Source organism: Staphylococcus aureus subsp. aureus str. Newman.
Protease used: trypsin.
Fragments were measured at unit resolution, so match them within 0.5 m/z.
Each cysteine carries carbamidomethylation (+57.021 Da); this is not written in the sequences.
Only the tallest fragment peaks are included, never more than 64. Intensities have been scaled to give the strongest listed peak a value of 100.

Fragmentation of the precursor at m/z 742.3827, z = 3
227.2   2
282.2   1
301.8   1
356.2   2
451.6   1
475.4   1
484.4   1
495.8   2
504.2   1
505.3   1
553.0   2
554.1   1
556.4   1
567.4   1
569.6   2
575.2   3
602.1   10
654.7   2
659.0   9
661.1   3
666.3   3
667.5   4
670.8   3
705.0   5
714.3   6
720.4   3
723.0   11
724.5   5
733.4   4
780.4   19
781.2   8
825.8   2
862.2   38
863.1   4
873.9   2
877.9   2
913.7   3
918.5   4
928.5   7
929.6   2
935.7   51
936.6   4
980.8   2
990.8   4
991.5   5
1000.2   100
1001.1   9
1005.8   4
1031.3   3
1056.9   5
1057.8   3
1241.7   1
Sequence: LLEFYDQNPDFIQPPSR(+10)K(+8) (prob. 99%)
Formula: C90[13C]12H151N19[15N]6O30 | Precursor error: -0.9 ppm | Share of listed intensity explained: 67% | Cleavages seen: 7 of 17 | Protein match: Methionine--tRNA ligase (metG, P67578) | Protein's organism: Staphylococcus aureus | Observed mass: 2224.126 Da
Marked peaks: y16++ (1000.2) | y15++ (935.7) | y14++ (862.2) | y13++ (780.4) | y12++ (723.0) | y5+ or y10++ (602.1) | y11++ (659.0) | b5+ (666.3) | y14+++ (575.2) | y8++ (495.8) | b3+ (356.2)